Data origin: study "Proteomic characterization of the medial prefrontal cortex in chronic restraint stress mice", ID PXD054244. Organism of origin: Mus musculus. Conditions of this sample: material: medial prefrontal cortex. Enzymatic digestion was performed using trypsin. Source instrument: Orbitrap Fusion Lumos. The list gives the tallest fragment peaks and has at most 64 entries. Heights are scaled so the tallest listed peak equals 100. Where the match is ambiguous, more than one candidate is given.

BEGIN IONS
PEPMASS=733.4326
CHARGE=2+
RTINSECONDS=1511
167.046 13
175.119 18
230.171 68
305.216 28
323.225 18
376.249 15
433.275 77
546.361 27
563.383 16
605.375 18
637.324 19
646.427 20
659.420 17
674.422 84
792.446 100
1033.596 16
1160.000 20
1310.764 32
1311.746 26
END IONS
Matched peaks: {"y4": 792.45, "y6 +LQ": 1033.60, "b1 +(tmtpro)-Q": 433.28, "b2 +L": 546.36, "b3 +Q": 674.42, "a3": 646.43, "intact tag": 305.22}
ID: (tmtpro)-QLQPK(tmtpro)ED
Reliability: 0.70
Observed mass: 1464.851 Da